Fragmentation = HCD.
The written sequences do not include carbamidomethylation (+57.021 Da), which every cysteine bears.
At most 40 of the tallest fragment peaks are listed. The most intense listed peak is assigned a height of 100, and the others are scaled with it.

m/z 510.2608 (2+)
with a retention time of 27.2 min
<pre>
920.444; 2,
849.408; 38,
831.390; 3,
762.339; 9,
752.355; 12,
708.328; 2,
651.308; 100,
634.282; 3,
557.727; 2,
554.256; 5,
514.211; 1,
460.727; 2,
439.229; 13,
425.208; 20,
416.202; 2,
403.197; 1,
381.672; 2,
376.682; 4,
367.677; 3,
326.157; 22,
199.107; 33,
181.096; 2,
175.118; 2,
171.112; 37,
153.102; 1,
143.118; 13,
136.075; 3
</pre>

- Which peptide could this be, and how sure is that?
  VAPTPDTYR, secure, 99%

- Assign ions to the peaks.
  m/z 136.075: imm(Y)
m/z 143.118: a2
m/z 153.102: b2-H2O
m/z 171.112: b2
m/z 175.118: y1
m/z 181.096: int. PT-H2O
m/z 199.107: int. PT
m/z 326.157: y5²⁺
m/z 367.677: y6-H2O²⁺
m/z 376.682: y6²⁺
m/z 416.202: y7-H2O²⁺
m/z 425.208: y7²⁺
m/z 439.229: y3
m/z 460.727: y8²⁺
m/z 554.256: y4
m/z 634.282: y5-NH3
m/z 651.308: y5
m/z 752.355: y6
m/z 831.390: y7-H2O
m/z 849.408: y7
m/z 920.444: y8

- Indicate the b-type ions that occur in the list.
  b2.

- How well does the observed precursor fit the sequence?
  The mass error is -1.3 ppm, as the calculated m/z is 510.2615.

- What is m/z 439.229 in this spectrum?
  m/z: 439.229 | Ion: y3 | Description: the last 3 residues (TYR), charge 1+

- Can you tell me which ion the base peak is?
  For m/z 651.308, the assignment is y5: the last 5 residues (PDTYR), charge 1+.